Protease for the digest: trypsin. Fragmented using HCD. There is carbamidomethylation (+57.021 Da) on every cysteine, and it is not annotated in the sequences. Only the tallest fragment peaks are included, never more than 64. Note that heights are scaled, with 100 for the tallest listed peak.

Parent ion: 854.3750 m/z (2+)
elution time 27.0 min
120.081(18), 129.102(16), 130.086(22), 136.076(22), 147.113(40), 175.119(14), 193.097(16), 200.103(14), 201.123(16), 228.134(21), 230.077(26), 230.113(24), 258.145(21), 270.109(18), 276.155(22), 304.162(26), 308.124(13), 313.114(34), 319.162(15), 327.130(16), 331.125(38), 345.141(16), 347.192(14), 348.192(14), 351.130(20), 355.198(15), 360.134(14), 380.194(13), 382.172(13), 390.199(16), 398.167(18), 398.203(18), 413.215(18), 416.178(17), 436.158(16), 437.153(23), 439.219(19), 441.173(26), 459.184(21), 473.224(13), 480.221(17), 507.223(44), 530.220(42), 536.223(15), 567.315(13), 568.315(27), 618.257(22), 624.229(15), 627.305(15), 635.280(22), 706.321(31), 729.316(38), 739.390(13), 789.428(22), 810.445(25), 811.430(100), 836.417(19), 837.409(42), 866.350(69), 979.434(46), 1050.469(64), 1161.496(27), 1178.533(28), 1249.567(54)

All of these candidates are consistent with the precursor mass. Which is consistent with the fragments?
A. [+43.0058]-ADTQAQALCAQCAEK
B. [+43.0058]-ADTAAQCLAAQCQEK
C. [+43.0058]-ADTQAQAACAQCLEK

Result: A, [+43.0058]-ADTQAQALCAQCAEK. In terms of matched b and y ions, the counts are 16 for A, 4 for B and 11 for C.

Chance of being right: 99%
Labelled peaks: 129.102: y(1)-H2O, 130.086: y(1)-NH3, 147.113: y(1), 200.103: internal QA, 230.077: b(2), 230.113: internal TQ, 258.145: y(2)-H2O, 276.155: y(2), 313.114: b(3)-H2O, 327.130: internal DTQ-H2O, 331.125: b(3), 345.141: internal DTQ, 347.192: y(3), 360.134: internal CAQ, 416.178: internal DTQA, 441.173: b(4)-H2O, 459.184: b(4), 507.223: y(4), 530.220: b(5), 618.257: y(5)-NH3, 635.280: y(5), 706.321: y(6), 729.316: b(7), 866.350: y(7), 979.434: y(8), 1050.469: y(9), 1161.496: y(10)-NH3, 1178.533: y(10), 1249.567: y(11)